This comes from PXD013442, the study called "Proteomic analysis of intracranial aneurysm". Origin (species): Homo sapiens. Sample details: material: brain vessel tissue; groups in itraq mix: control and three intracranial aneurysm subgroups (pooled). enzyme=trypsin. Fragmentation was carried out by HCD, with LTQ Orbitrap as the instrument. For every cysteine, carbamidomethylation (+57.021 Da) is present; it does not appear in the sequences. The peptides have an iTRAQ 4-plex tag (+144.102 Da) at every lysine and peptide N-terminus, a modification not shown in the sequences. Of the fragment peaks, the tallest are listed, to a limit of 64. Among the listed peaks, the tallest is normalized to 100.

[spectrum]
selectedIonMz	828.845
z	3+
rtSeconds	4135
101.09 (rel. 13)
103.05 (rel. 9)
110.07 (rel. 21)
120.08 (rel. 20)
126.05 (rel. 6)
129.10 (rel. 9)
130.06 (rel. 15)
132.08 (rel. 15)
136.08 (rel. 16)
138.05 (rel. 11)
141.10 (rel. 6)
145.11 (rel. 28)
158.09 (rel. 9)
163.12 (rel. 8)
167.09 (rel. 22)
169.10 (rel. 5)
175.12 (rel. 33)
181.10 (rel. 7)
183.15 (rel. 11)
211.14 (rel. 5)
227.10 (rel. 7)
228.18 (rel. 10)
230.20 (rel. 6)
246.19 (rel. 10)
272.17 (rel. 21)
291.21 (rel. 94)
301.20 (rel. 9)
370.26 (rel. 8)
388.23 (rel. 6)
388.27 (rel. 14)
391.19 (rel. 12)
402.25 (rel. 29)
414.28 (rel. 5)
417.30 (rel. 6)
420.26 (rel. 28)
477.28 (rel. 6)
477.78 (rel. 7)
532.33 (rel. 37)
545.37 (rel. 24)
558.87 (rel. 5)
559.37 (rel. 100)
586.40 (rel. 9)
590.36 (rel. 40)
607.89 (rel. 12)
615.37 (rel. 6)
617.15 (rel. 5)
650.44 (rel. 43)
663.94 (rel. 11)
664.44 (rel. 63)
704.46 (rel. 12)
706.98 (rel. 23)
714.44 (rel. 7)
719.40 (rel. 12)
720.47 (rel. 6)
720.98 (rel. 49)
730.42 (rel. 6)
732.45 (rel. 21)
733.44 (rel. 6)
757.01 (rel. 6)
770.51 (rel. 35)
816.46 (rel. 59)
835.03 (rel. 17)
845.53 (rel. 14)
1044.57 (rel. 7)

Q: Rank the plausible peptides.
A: KDTVIKPLLVEPEGLEK
P(correct): 0.99
Competing matches: none in contention

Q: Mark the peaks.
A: y1 (291.21) | y2 (420.26) | y4 (590.36) | y5 (719.40) | y6 (816.46) | y8 (1044.57) | b1 (417.30) | b2 (532.33) | b4 (732.45) | b5 (845.53) | b6++ (559.37) | b7++ (607.89) | b8++ (664.44) | b9++ (720.98) | b10++ (770.51) | b11++ (835.03) | y2-H2O (402.25) | b3-H2O (615.37) | b4-H2O (714.44) | a4 (704.46) | int. PL-CO (183.15) | int. PL (211.14) | int. EP (227.10) | int. KP (370.26) | int. TVIK (586.40) | tag ion (145.11)

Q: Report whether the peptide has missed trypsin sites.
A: 1 (after K1).